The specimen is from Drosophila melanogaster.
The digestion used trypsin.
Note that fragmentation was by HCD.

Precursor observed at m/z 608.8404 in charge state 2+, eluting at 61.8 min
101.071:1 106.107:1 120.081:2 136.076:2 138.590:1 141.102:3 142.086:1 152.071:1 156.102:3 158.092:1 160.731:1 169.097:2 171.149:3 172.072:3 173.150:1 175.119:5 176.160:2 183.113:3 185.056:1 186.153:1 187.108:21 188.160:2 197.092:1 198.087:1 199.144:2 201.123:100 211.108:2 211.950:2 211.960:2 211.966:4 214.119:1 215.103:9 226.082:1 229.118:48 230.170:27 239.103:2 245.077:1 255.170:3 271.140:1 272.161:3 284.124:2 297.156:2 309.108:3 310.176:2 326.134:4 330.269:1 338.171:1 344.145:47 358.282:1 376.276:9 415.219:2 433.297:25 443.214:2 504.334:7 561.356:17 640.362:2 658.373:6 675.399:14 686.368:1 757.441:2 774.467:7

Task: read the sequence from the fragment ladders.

The neutral mass of the precursor (m/z 608.8404, 2+) is 1215.666 Da.

For the y series, read from the C-terminus and start from water plus a proton (19.018):
y1 376.276: +357.258 = K(+229.16)
y2 433.297: +57.021 = G
y3 504.334: +71.037 = A
y4 561.356: +57.022 = G
y5 675.399: +114.043 = N
y6 774.467: +99.068 = V
Gap from the last y ion to MH+: 442.21 = a gap that this step does not resolve

b ions: N-terminus first, starting mass one proton (1.007):
b2 229.118: +228.111 = a gap consistent with D + L/I, or E + V, or M + P
b3 344.145: +115.027 = D
b4 443.214: +99.069 = V

Partial sequence: <228.111>DVVNGAGK(tmt).

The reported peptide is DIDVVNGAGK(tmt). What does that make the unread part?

DI accounts for the 228.111 gap (calc. 228.111).
Its calculated mass is 1215.666 Da, and the precursor gives 1215.666.

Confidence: 0.99
Peak annotations: internal-VV-CO at 171.15; internal-NG at 172.07; internal-DV-CO at 187.11; internal-VV at 199.14; a2+ at 201.12; b2-H2O+ at 211.11; internal-VN at 214.12; internal-DV at 215.10; b2+ at 229.12; cleaved tag at 230.17; internal-VNG at 271.14; b3-H2O+ at 326.13; b3+ at 344.15; y1+ at 376.28; a4+ at 415.22; y2+ at 433.30; b4+ at 443.21; y3+ at 504.33; y4+ at 561.36; y5-NH3+ at 658.37; y5+ at 675.40; y6-NH3+ at 757.44; y6+ at 774.47